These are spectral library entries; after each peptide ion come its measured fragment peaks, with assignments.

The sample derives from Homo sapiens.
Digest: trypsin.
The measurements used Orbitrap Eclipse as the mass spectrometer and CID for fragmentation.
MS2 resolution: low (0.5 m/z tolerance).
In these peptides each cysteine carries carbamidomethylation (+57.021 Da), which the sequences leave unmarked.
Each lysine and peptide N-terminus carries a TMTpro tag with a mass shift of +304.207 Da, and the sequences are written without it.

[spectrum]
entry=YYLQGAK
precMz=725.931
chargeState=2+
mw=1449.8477
#M/Z, RA %, Annotation
281.1, 20, 
282.1, 14, 
429.1, 22, 
430.1, 31, 
451.3, 45, y1
452.2, 16, y1 13C
468.3, 28, b1
503.1, 37, 
504.1, 91, 
539.4, 13, 
548.4, 88, 
549.3, 21, 
562.8, 27, 
579.3, 47, y3
604.7, 19, 
619.5, 18, 
631.3, 26, b2
645.3, 15, 
651.3, 14, 
654.2, 11, 
660.2, 12, 
671.5, 13, 
689.5, 13, 
690.4, 17, 
693.2, 24, 
694.0, 26, 
695.1, 12, 
698.3, 11, 
703.5, 14, 
704.7, 27, 
707.4, 48, y4
708.3, 46, 
709.5, 16, 
716.7, 37, precursor-H2O++
717.4, 35, 
743.7, 11, 
744.4, 26, b3
784.8, 13, 
806.5, 16, 
820.5, 29, y5
832.4, 11, 
872.4, 35, b4
888.5, 15, 
902.5, 42, 
903.5, 34, 
983.5, 48, y6
999.5, 11, 
1000.5, 25, b6
1008.7, 23, 
1009.8, 22, 
1010.8, 36, 
1011.4, 20, 
1012.1, 17, 
1218.6, 15, 
1221.6, 15, 
1288.9, 14, 
1289.6, 77, 
1290.6, 100, 
1291.6, 42, 
1292.6, 33, 
1293.7, 49, 
1294.6, 79, 
1295.6, 85, 
1296.6, 35, 
Confidence: 98%

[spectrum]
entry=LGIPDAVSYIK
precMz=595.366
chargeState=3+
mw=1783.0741
#M/Z, RA %, Annotation
284.1, 2, 
364.2, 3, y3++
385.2, 2, 
388.3, 1, 
400.7, 1, 
407.7, 4, y4++
423.3, 1, 
435.6, 2, 
436.4, 15, b6++
450.3, 6, 
451.3, 68, y1
452.3, 15, y1 13C
453.3, 1, 
457.2, 1, 
471.9, 2, 
485.9, 30, b7++
490.1, 2, 
520.4, 24, b8-H2O++
522.3, 1, 
529.4, 20, b8++
530.2, 2, 
538.6, 14, 
539.4, 2, 
546.4, 2, y2-H2O
560.4, 2, a3
561.5, 1, 
563.4, 4, 
564.4, 64, y2
565.4, 10, y2 13C
566.4, 1, 
577.2, 2, 
583.4, 1, 
586.2, 2, 
587.2, 2, 
588.4, 11, b3
589.4, 1, b3 13C
602.0, 38, b9-H2O++
610.1, 1, 
611.0, 13, b9++
643.1, 1, 
653.6, 2, 
658.6, 3, b10-H2O++
659.4, 2, 
667.5, 100, b10++ or b4-H2O
668.5, 5, 
669.4, 1, 
709.4, 1, 
727.5, 10, y3
728.5, 2, y3 13C
752.4, 1, 
796.5, 1, 
800.5, 2, b5
804.4, 1, 
814.5, 12, y4
815.5, 3, y4 13C
871.5, 11, b6
872.5, 2, b6 13C
879.5, 1, 
880.5, 1, 
970.6, 5, b7
971.6, 2, b7 13C
1039.6, 15, b8-H2O
1040.6, 5, b8-H2O 13C
1057.6, 2, 
Confidence: 99%